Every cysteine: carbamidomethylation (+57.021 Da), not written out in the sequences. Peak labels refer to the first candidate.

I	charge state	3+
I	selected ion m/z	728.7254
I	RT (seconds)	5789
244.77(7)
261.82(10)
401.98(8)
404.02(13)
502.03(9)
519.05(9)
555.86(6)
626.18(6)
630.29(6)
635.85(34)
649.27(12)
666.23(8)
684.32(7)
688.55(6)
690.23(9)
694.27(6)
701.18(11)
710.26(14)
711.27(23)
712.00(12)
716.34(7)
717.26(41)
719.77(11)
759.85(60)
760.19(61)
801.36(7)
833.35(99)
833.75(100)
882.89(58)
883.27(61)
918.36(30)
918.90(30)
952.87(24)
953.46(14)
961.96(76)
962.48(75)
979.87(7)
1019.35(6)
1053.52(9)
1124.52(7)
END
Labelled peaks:
626.18,y12^2+
711.27,y14^2+
760.19,y15^2+
833.75,y16^2+
883.27,y17^2+
918.90,y18^2+
961.96,y19^2+
519.05,b5
666.23,b6
649.27,b6-NH3
684.32,b14-H2O^2+
953.46,y19-H2O^2+ or y19-NH3^2+
Sequence: FNSAVFPGLQGGPLM(ox)HIIAAK (fairly confident)
Mass error: -0.8 ppm
Intensity explained: 41%
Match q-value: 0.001
Neutral mass: 2183.154 Da
Residues the ladder does not order: F1-N2, G8-L9, Q10-K21

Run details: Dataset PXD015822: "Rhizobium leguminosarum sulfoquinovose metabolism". The material is from Rhizobium cf. leguminosarum. Conditions of this sample: material: whole cell lysate; treatment: sulfoquinovose. Proteins were cut into peptides with trypsin. The mass spectrometer used was LTQ Orbitrap Elite, with CID as the fragmentation method. Fragment tolerance: 0.5 m/z.